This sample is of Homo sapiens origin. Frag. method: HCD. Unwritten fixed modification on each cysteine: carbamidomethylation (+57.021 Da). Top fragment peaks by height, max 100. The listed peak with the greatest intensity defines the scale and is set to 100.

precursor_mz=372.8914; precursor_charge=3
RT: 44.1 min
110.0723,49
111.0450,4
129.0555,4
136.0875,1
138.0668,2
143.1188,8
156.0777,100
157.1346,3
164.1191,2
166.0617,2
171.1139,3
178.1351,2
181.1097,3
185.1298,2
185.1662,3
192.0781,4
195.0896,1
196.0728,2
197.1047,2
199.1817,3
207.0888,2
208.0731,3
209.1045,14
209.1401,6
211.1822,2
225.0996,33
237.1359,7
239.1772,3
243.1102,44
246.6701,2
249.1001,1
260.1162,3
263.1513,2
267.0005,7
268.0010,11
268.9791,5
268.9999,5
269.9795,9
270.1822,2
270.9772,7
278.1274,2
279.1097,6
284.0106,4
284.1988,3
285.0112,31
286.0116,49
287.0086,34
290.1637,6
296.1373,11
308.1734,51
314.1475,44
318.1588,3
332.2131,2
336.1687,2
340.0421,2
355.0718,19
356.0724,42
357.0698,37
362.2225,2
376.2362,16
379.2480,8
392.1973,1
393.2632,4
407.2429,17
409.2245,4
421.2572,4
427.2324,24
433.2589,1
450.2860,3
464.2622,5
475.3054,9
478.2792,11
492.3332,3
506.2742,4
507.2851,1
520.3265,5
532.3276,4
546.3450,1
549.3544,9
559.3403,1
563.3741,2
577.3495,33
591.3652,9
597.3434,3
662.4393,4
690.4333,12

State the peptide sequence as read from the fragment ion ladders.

The neutral mass of the precursor (m/z 372.8914, 3+) is 1115.652 Da.

y ions, from the C-terminus, starting at water plus a proton (19.018):
y1 156.0777: +137.0599 = H
y2 243.1102: +87.0325 = S
y3 314.1475: +71.0373 = A
y4 427.2324: +113.0849 = L/I
y6 597.3434: +170.1110 = perhaps A + V, or G + L/I (order unknown)
How far from the last y ion to MH+? 519.32 = a gap, left open

The b-ion series, read from the N-terminus, with a start of 1.007 (one proton):
b2 171.1139: +170.1066 = perhaps A + V, or G + L/I (order unknown)
b3 308.1734: +137.0595 = H
b4 407.2429: +99.0695 = V
b5 520.3265: +113.0836 = L/I
b6 577.3495: +57.0230 = G
b7 690.4333: +113.0838 = L/I

So far the sequence reads (170.1066 Da)HVLGLLASH, with masses in place of the unread parts. Read L as L or I.

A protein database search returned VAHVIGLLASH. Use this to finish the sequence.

Gap 170.1066 -> VA (170.106)
The whole peptide comes to 1115.645 Da, against 1115.652 measured.

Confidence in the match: 99%
Assigned peaks: 110.0723: imm. H | 138.0668: y1-H2O | 143.1188: a2 | 156.0777: y1 | 157.1346: int(LA-CO) | 171.1139: b2 | 181.1097: int(AH-CO) | 185.1298: int(LA) | 209.1045: int(AH) | 209.1401: int(HV-CO) | 225.0996: y2-H2O | 237.1359: int(HV) | 243.1102: y2 | 270.1822: int(VIG) | 284.1988: int(IGL) | 290.1637: b3-H2O | 296.1373: y3-H2O | 308.1734: b3 | 314.1475: y3 | 379.2480: a4 | 407.2429: b4 | 409.2245: y4-H2O | 421.2572: int(AHVI) | 427.2324: y4 | 492.3332: a5 | 520.3265: b5 | 549.3544: a6 | 559.3403: b6-H2O | 577.3495: b6 | 597.3434: y6 | 662.4393: a7 | 690.4333: b7